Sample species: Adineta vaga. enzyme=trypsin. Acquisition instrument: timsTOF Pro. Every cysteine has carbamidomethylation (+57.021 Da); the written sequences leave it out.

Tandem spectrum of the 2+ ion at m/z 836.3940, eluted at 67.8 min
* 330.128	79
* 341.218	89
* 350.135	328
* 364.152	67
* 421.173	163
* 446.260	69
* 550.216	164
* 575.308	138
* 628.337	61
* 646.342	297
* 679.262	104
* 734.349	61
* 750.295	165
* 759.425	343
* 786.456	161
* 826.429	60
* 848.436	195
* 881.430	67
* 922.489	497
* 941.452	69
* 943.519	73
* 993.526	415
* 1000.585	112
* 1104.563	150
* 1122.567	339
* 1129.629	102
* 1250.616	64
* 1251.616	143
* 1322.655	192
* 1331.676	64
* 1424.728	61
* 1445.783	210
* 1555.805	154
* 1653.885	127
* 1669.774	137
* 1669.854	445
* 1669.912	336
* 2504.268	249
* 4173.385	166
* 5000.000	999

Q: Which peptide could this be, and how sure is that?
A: DAYAEEAYIAELDAK
How sure: 99%

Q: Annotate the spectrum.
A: [(330.128, "AEE internal"), (350.135, "b3"), (364.152, "YAE internal"), (421.173, "b4"), (446.260, "y4"), (550.216, "b5"), (575.308, "y5"), (628.337, "y6-H2O"), (646.342, "y6"), (679.262, "b6"), (734.349, "y13-H2O++"), (750.295, "b7"), (759.425, "y7"), (922.489, "y8"), (993.526, "y9"), (1104.563, "y10-H2O"), (1122.567, "y10"), (1251.616, "y11"), (1322.655, "y12")]

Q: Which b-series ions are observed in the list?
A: b3, b4, b5, b6 and b7.

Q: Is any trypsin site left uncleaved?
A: Missed sites: 0.

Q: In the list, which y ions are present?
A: y4, y5, y6, y7, y8, y9, y10, y11 and y12.